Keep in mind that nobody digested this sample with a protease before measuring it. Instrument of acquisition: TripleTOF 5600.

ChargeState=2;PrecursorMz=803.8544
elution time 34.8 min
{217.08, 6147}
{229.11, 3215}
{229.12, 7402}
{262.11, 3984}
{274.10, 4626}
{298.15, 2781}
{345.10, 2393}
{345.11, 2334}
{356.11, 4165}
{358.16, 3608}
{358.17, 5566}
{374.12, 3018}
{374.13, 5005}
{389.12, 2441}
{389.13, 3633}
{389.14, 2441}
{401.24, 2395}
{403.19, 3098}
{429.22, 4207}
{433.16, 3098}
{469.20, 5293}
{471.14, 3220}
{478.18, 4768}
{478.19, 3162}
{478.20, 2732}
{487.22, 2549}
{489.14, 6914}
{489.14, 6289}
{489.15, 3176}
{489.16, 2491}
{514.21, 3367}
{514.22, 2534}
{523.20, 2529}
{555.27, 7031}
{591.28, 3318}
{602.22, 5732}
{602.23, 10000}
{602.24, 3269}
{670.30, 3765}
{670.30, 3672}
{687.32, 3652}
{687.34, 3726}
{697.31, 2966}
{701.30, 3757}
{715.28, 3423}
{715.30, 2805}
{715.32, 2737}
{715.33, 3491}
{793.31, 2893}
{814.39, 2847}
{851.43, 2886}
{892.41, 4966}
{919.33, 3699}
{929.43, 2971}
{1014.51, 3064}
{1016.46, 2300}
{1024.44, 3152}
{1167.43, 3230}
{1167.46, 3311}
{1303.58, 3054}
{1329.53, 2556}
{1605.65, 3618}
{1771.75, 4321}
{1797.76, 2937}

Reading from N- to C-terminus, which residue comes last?
Alanine, A.

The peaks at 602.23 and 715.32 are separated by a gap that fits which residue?
Gap 113.09: leucine or isoleucine (L/I), residue mass 113.08.

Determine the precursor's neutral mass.
1605.694 Da, found by subtracting 1.00728 from the m/z and multiplying the difference by 2.

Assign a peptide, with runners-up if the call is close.
LDEEDLVDSLSEGDA
How sure: 99%

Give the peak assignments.
229.12 b2
358.16 b3
478.18 y5
602.23 b5
687.32 a6
697.31 b6-H2O
715.32 b6
793.31 y8
814.39 b7

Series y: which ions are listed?
y5 and y8.